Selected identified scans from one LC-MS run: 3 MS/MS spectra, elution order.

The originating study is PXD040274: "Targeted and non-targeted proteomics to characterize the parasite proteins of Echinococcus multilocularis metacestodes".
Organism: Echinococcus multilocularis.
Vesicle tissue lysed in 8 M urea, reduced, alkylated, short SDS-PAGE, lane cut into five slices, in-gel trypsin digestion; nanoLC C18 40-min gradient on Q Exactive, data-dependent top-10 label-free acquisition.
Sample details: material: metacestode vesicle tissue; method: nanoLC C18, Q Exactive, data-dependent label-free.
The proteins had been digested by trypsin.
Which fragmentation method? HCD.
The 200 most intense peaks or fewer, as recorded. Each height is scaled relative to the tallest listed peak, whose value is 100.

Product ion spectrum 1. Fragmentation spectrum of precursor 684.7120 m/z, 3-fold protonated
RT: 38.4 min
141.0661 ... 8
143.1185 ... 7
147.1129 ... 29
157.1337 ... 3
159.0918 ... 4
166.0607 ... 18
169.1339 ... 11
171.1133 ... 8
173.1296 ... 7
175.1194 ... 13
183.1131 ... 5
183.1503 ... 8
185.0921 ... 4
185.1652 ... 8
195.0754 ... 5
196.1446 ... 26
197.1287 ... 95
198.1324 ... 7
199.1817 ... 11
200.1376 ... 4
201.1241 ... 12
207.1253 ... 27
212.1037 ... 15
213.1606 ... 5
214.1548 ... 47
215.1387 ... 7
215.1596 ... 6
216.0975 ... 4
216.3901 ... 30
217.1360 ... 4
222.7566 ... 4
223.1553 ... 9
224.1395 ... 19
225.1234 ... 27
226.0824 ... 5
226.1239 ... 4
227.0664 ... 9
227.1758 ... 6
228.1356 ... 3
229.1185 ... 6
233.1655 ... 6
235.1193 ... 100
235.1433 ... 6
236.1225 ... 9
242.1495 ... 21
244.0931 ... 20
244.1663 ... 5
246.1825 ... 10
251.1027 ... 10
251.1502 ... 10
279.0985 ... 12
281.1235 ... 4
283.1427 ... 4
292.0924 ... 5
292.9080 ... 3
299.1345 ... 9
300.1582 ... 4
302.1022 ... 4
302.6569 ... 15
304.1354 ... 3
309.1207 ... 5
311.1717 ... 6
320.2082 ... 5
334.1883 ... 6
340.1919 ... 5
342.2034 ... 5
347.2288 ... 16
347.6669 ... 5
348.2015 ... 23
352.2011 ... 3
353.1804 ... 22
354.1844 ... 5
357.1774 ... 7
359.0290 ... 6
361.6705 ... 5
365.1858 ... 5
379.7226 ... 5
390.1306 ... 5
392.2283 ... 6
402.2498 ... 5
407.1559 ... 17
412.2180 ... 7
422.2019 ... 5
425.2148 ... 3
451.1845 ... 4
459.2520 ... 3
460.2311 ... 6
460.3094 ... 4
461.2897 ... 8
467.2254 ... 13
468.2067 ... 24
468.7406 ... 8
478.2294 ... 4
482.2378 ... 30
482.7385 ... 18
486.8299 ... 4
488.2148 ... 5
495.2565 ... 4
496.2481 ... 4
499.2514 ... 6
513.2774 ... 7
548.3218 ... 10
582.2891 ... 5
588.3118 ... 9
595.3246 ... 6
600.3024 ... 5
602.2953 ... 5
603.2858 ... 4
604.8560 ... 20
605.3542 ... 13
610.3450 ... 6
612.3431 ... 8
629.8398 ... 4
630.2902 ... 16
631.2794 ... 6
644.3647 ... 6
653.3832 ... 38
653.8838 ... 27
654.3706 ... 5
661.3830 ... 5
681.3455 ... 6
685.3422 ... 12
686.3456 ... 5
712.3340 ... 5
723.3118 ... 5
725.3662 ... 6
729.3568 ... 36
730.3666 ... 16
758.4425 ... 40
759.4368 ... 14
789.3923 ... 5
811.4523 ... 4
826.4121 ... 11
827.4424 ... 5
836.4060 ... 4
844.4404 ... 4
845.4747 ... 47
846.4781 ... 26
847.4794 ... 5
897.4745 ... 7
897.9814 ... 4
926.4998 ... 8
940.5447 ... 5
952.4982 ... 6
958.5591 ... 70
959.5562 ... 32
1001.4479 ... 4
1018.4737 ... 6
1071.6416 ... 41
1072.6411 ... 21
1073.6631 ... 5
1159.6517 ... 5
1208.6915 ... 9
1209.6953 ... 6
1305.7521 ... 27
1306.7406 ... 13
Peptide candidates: {"QLQDYVPHILSPSNLTVK": "almost certain"}
Ion assignments: 147.1129 [y1]; 169.1339 [int VP-CO]; 173.1296 [int LS-CO]; 183.1131 [int LS-H2O]; 185.0921 [int SP]; 197.1287 [int VP]; 198.1324 [int VP+i]; 199.1817 [int IL-CO]; 200.1376 [int NL-CO]; 201.1241 [int LS]; 207.1253 [int PH-CO]; 214.1548 [a2]; 215.1387 [int LT]; 215.1596 [a2+i]; 216.0975 [int QD-CO]; 223.1553 [int HI-CO]; 224.1395 [b2-H2O]; 225.1234 [b2-NH3]; 227.1758 [int IL]; 228.1356 [int NL]; 235.1193 [int PH]; 236.1225 [int PH+i]; 242.1495 [b2]; 244.0931 [int QD]; 246.1825 [y2]; 251.1027 [int DY-CO]; 251.1502 [int HI]; 279.0985 [int DY]; 281.1235 [int PSN-H2O]; 299.1345 [int PSN]; 334.1883 [int VPH]; 347.2288 [y3]; 348.2015 [int PHI]; 352.2011 [b3-H2O]; 353.1804 [b3-NH3]; 354.1844 [b3-NH3+i]; 357.1774 [int LQD]; 379.7226 [y7(2+)]; 407.1559 [int QDY]; 412.2180 [int PSNL]; 460.3094 [y4]; 461.2897 [int PHIL]; 467.2254 [b4-H2O]; 468.2067 [b4-NH3]; 482.2378 [b8-H2O(2+)]; 482.7385 [b8-H2O(2+)+i]; 548.3218 [int PHILS]; 595.3246 [b10-H2O(2+)]; 604.8560 [y11(2+)]; 605.3542 [y11(2+)+i]; 630.2902 [b5-H2O]; 631.2794 [b5-NH3]; 644.3647 [y6-NH3]; 653.3832 [y12(2+)]; 653.8838 [y12(2+)+i]; 661.3830 [y6]; 729.3568 [b6-H2O]; 730.3666 [b6-H2O+i]; 758.4425 [y7]; 826.4121 [b7-H2O]; 844.4404 [b15-H2O(2+)]; 845.4747 [y8]; 846.4781 [y8+i]; 847.4794 [y8+2i]; 897.4745 [y16-NH3(2+)]; 897.9814 [y16-NH3(2+)+i]; 940.5447 [y9-H2O]; 958.5591 [y9]; 959.5562 [y9+i]; 1071.6416 [y10]; 1072.6411 [y10+i]; 1208.6915 [y11]; 1209.6953 [y11+i]; 1305.7521 [y12]

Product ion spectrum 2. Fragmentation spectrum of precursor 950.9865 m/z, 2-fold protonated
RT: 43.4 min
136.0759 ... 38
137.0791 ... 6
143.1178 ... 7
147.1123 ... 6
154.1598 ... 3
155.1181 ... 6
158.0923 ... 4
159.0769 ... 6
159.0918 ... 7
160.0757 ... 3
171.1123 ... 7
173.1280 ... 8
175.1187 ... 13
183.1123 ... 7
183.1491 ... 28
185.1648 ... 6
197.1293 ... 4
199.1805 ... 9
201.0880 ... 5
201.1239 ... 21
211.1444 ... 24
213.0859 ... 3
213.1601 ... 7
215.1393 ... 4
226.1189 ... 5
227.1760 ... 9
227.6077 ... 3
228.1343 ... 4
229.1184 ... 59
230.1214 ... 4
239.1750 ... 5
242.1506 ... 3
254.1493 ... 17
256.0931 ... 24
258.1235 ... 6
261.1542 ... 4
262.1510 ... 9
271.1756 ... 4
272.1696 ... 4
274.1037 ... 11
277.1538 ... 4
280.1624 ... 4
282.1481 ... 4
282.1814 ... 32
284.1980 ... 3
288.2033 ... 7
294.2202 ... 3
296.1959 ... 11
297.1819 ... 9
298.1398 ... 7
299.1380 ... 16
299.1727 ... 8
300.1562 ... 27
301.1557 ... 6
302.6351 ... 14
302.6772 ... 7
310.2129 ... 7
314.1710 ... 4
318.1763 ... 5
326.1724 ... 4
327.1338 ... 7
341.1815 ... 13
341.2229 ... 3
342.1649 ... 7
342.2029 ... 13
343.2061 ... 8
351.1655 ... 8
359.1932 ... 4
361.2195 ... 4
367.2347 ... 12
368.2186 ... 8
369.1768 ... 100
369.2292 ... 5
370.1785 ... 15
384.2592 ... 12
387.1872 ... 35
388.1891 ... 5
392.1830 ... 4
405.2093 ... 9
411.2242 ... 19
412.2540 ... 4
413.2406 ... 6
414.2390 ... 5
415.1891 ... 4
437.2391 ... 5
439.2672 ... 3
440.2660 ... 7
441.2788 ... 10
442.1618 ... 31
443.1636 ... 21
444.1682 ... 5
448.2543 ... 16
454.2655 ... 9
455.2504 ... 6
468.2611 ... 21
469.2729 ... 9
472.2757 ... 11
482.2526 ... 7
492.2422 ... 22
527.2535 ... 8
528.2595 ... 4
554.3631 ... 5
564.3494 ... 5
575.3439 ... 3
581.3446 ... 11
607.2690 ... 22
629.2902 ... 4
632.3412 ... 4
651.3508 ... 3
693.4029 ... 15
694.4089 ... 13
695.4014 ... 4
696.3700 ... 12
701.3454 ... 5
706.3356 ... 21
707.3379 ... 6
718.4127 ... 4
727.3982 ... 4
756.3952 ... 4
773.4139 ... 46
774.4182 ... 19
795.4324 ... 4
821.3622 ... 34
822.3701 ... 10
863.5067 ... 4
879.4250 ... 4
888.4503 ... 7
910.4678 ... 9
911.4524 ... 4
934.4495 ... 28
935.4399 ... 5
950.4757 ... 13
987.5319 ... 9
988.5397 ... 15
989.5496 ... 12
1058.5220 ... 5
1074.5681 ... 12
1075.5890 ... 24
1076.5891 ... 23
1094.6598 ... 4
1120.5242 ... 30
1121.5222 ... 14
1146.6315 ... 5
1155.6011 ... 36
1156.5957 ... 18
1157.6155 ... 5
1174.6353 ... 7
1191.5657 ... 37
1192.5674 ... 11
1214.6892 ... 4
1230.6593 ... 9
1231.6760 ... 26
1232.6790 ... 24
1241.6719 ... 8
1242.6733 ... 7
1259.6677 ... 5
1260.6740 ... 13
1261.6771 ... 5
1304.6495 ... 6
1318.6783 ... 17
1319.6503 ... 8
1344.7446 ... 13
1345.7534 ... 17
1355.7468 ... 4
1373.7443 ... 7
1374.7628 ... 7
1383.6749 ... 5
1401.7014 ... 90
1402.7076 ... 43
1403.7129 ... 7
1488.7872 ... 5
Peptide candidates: {"LDASIPIAWIDVDSSGNK": "almost certain"}
Ion assignments: 147.1123 [y1]; 159.0918 [imm(W)]; 201.1239 [a2]; 229.1184 [b2]; 230.1214 [b2+i]; 256.0931 [int DAS-H2O]; 261.1542 [y2]; 274.1037 [int DAS]; 282.1481 [b3-H2O]; 282.1814 [int PIA]; 300.1562 [b3]; 318.1763 [y3]; 359.1932 [a4]; 369.1768 [b4-H2O]; 370.1785 [b4-H2O+i]; 387.1872 [b4]; 388.1891 [b4+i]; 405.2093 [y4]; 468.2611 [int PIAW]; 492.2422 [y5]; 581.3446 [int PIAWI]; 607.2690 [y6]; 696.3700 [int PIAWID]; 706.3356 [y7]; 707.3379 [y7+i]; 821.3622 [y8]; 822.3701 [y8+i]; 934.4495 [y9]; 1120.5242 [y10]; 1121.5222 [y10+i]; 1191.5657 [y11]; 1192.5674 [y11+i]; 1304.6495 [y12]; 1401.7014 [y13]; 1402.7076 [y13+i]; 1403.7129 [y13+2i]
Looks chimeric with: GIAGLGIYPAVDPLDSVSR/2 at m/z 950.51, with 171.1123 [b2]; 175.1187 [y1]; 242.1506 [b3]; 262.1510 [y2]; 299.1727 [b4]; 361.2195 [y3]; 412.2540 [b5]; 448.2543 [y4]; 773.4139 [y7]; 1155.6011 [y11]

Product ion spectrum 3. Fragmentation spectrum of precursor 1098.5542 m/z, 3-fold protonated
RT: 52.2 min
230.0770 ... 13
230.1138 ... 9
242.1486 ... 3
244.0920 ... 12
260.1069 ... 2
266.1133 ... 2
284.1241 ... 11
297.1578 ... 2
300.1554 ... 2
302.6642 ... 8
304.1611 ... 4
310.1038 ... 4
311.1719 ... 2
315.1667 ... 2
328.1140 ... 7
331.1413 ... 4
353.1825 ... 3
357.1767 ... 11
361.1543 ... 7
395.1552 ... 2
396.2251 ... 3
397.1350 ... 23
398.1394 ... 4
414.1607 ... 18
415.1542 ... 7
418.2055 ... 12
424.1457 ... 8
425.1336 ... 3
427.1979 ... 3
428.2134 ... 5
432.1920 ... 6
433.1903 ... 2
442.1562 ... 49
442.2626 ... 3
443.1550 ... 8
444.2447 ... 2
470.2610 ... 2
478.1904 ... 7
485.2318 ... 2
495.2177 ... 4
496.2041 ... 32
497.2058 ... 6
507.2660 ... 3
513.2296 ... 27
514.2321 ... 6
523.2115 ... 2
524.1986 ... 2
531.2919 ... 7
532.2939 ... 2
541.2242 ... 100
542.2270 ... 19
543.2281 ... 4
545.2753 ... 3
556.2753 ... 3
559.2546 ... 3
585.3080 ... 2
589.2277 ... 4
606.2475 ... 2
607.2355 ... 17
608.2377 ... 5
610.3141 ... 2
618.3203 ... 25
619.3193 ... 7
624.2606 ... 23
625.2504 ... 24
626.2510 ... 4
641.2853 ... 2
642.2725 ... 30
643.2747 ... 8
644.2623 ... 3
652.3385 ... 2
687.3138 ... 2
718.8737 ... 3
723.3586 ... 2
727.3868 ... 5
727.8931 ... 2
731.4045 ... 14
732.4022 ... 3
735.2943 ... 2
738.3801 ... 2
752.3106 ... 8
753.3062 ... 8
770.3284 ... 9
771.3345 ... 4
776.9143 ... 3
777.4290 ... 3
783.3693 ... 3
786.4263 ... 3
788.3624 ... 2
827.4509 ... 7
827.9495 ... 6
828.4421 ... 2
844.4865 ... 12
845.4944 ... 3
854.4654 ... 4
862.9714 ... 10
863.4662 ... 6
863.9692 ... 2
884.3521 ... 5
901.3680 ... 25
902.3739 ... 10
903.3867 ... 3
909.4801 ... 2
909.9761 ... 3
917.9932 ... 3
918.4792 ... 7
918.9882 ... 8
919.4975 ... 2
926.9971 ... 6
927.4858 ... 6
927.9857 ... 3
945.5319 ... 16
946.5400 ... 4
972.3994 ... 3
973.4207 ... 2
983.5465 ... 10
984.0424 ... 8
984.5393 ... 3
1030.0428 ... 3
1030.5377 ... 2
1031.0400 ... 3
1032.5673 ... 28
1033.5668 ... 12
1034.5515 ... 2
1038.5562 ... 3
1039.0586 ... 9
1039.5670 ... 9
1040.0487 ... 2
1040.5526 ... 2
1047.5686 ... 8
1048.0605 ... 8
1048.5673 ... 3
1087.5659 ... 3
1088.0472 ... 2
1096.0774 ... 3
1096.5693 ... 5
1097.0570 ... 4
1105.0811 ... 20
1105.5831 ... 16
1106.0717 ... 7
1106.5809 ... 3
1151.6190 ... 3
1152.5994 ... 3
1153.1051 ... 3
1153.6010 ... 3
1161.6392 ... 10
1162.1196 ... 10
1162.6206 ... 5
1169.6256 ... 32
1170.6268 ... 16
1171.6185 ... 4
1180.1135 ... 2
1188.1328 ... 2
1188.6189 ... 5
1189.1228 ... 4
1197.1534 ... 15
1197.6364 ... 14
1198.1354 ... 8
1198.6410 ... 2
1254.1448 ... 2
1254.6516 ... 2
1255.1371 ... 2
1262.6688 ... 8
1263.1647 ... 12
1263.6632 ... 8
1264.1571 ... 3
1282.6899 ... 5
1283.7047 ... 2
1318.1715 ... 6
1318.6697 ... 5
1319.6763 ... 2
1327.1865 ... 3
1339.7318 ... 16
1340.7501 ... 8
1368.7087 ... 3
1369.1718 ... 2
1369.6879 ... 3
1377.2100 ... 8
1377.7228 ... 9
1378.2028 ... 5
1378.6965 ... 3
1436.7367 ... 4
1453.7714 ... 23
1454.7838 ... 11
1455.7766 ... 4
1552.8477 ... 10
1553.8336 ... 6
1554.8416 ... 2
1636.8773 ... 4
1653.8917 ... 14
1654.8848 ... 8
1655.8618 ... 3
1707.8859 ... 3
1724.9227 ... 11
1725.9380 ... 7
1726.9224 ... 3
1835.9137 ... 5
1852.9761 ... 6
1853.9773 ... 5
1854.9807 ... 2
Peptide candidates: {"(pyro)-QTDNVTQMAIDQLQATVNGLHSTLLSLNER": "almost certain"}
Ion assignments: 230.0770 [int DN]; 230.1138 [int TQ]; 242.1486 [int QL]; 244.0920 [int DQ]; 260.1069 [int QM]; 297.1578 [int NVT-H2O]; 300.1554 [int AID]; 304.1611 [y2]; 310.1038 [b3-H2O]; 315.1667 [int NVT]; 328.1140 [b3]; 331.1413 [int QMA]; 357.1767 [int IDQ]; 361.1543 [int TQM]; 414.1607 [a4]; 418.2055 [y3]; 424.1457 [b4-H2O]; 425.1336 [b4-NH3]; 428.2134 [int AIDQ]; 432.1920 [int TQMA]; 442.1562 [b4]; 443.1550 [b4+i]; 470.2610 [int IDQL]; 485.2318 [int DQLQ]; 513.2296 [a5]; 514.2321 [a5+i]; 523.2115 [b5-H2O]; 524.1986 [b5-NH3]; 531.2919 [y4]; 532.2939 [y4+i]; 541.2242 [b5]; 542.2270 [b5+i]; 543.2281 [b5+2i]; 585.3080 [y10(2+)]; 618.3203 [y5]; 619.3193 [y5+i]; 624.2606 [b6-H2O]; 625.2504 [b6-NH3]; 626.2510 [b6-NH3+i]; 642.2725 [b6]; 643.2747 [b6+i]; 718.8737 [y13-NH3(2+)]; 727.3868 [y13(2+)]; 727.8931 [y13(2+)+i]; 731.4045 [y6]; 732.4022 [y6+i]; 752.3106 [b7-H2O]; 753.3062 [b7-NH3]; 770.3284 [b7]; 771.3345 [b7+i]; 776.9143 [y14(2+)]; 827.4509 [y15(2+)]; 827.9495 [y15(2+)+i]; 844.4865 [y7]; 845.4944 [y7+i]; 854.4654 [y16-NH3(2+)]; 862.9714 [y16(2+)]; 863.4662 [y16(2+)+i]; 863.9692 [y16(2+)+2i]; 884.3521 [b8-NH3]; 901.3680 [b8]; 902.3739 [b8+i]; 917.9932 [y17-H2O(2+)]; 918.4792 [y17-NH3(2+)]; 918.9882 [y17-NH3(2+)+i]; 919.4975 [y17-NH3(2+)+2i]; 926.9971 [y17(2+)]; 945.5319 [y8]; 946.5400 [y8+i]; 972.3994 [b9]; 983.5465 [y18(2+)]; 984.0424 [y18(2+)+i]; 984.5393 [y18(2+)+2i]; 1032.5673 [y9]; 1033.5668 [y9+i]; 1038.5562 [y19-H2O(2+)]; 1039.0586 [y19-NH3(2+)]; 1039.5670 [y19-NH3(2+)+i]; 1047.5686 [y19(2+)]; 1096.0774 [y20-H2O(2+)]; 1096.5693 [y20-NH3(2+)]; 1105.0811 [y20(2+)]; 1105.5831 [y20(2+)+i]; 1151.6190 [y10-H2O]; 1152.5994 [y10-NH3]; 1153.6010 [y10-NH3+i]; 1161.6392 [y21(2+)]; 1169.6256 [y10]; 1170.6268 [y10+i]; 1188.1328 [y22-H2O(2+)]; 1188.6189 [y22-NH3(2+)]; 1189.1228 [y22-NH3(2+)+i]; 1197.1534 [y22(2+)]; 1254.1448 [y23-NH3(2+)]; 1254.6516 [y23-NH3(2+)+i]; 1262.6688 [y23(2+)]; 1263.1647 [y23(2+)+i]; 1263.6632 [y23(2+)+2i]; 1264.1571 [y23(2+)+3i]; 1282.6899 [y11]; 1318.1715 [y24-NH3(2+)]; 1318.6697 [y24-NH3(2+)+i]; 1339.7318 [y12]; 1368.7087 [y25-NH3(2+)]; 1377.2100 [y25(2+)]; 1377.7228 [y25(2+)+i]; 1436.7367 [y13-NH3]; 1453.7714 [y13]; 1454.7838 [y13+i]; 1455.7766 [y13+2i]; 1552.8477 [y14]; 1636.8773 [y15-NH3]; 1653.8917 [y15]; 1654.8848 [y15+i]; 1707.8859 [y16-NH3]; 1724.9227 [y16]; 1725.9380 [y16+i]; 1852.9761 [y17]; 1853.9773 [y17+i]; 1854.9807 [y17+2i]